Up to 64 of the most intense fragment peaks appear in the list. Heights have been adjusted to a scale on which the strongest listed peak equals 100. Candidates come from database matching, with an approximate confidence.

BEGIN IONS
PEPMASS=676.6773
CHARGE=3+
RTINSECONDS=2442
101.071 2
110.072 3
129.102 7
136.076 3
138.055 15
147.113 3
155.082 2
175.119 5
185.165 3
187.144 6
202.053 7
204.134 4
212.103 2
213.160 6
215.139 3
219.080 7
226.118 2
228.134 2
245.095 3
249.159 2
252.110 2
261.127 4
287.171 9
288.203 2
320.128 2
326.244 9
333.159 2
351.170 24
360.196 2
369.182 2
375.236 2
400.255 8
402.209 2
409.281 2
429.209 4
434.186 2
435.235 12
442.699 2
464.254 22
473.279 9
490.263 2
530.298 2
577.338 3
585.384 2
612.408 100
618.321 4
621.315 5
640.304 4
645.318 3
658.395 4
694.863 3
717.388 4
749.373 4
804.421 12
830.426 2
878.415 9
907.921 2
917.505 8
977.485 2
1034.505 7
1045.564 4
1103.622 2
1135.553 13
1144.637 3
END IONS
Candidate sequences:
- GNKEPNPM(+15.99)VQLSVQDVTR [very high, 99%]
Mods: oxidation on M8 | Molecular formula: C84H142N26O30S | Calculated monoisotopic mass: 2027.0106 Da | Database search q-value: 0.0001 | From protein: Extended synaptotagmin-1 (Esyt1, Q3U7R1) | Organism: Mus musculus | Observed mass: 2027.010 Da | Order not shown by the fragments: G1-E4, P5-N6, V16-T17
Annotated peaks:
- immonium Q, 101.07
- y1, 175.12
- b7++, 369.18
- y3, 375.24
- b4, 429.21
- b8-NH3++, 434.19
- b8++, 442.70
- y4, 490.26
- y5, 618.32
- b6, 640.30
- y12++, 694.86
- y6, 717.39
- y7, 804.42
- y8, 917.51
- y17-NH3++, 977.49
- y9, 1045.56
- y10, 1144.64
Likely co-fragmented peptide: AM(+15.99)TGVEQWPYR, charge 2, m/z 677.32; its peaks: b2 219.08, b3 320.13, y3 435.24, y4 621.32, y5 749.37, y6 878.42, y8 1034.51, y9 1135.55

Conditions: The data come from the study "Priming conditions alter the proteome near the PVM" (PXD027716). Sample source (organism): Mus musculus. Sample conditions: strain: T. gondii ME49 expressing GFP and luciferase; material: bone marrow-derived dendritic cells; treatment: Toxoplasma gondii infection; time: 2 h post-infection. Enzyme used for proteolysis: trypsin. Spectra were acquired by HCD fragmentation; the instrument was Q Exactive HF.